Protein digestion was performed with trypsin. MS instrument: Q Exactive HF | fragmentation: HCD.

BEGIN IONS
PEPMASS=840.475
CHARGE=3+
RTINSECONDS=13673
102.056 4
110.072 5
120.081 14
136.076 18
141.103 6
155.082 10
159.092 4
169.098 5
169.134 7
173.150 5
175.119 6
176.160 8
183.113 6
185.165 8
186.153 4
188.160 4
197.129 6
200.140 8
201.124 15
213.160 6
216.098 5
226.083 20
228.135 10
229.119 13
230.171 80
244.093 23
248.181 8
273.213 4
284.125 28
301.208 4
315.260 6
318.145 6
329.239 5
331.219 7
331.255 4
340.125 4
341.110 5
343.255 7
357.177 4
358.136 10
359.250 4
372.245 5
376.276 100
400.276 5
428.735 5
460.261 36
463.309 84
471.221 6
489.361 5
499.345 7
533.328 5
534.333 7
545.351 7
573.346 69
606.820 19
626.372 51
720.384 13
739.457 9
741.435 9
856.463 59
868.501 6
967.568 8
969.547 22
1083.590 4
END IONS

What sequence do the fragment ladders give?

Precursor neutral mass is 2518.403 Da (m/z 840.475, charge state 3+).

y ladder as read from the C-terminus, with water plus a proton (19.018) as the base:
y1 376.276: +357.258 = K(+229.16)
y2 463.309: +87.033 = S
y3 626.372: +163.063 = Y
y4 739.457: +113.085 = L/I
y5 868.501: +129.044 = E
y6 967.568: +99.067 = V
Beyond the last y ion, up to the whole peptide (MH+): 1551.84 = a gap (residues unknown)

b-ion ladder, read starting at the N-terminus, from a single proton (1.007):
b1 331.219: +330.212 = T with the terminal +229.16
b2 460.261: +129.042 = E
b3 573.346: +113.085 = L/I
b5 741.435: +168.089 = a gap that fits A + P (order open)
b6 856.463: +115.028 = D
b7 969.547: +113.084 = L/I
b8 1083.590: +114.043 = N

b 1083.590 plus y 967.568 differs from the neutral mass plus two protons by 469.26 = a gap (residues unknown)

These singly charged ions give only part of the sequence: [+229.1629]-TEL[gap 168.089]DLN[gap 469.26]VELYSK[+229.1629]. Any L could be I.

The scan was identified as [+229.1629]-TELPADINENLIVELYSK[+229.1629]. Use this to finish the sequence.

- PA: calculated 168.090, observed 168.089
- ENLI: calculated 469.254, observed 469.26
Calculated mass 2518.394 Da; observed 2518.403 Da.

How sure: very strong, 99%
Ion assignments: immonium E = 102.056 | immonium Y = 136.076 | int(PA-CO) = 141.103 | int(PA) = 169.098 | int(IV-CO) = 185.165 | int(IN-CO) = 200.140 | int(DI-CO) = 201.124 | int(IV) = 213.160 | int(NE-CO) = 216.098 | int(NE-H2O) = 226.083 | int(IN) = 228.135 | int(DI) = 229.119 | whole tag = 230.171 | int(NE) = 244.093 | int(PAD) = 284.125 | b1 = 331.219 | int(NEN-H2O) = 340.125 | int(INE) = 357.177 | int(NEN) = 358.136 | y1-NH3 = 359.250 | y1 = 376.276 | b2 = 460.261 | y2 = 463.309 | int(INEN) = 471.221 | a3 = 545.351 | b3 = 573.346 | y3 = 626.372 | y4 = 739.457 | b5 = 741.435 | b6 = 856.463 | y5 = 868.501 | y6 = 967.568 | b7 = 969.547 | b8 = 1083.590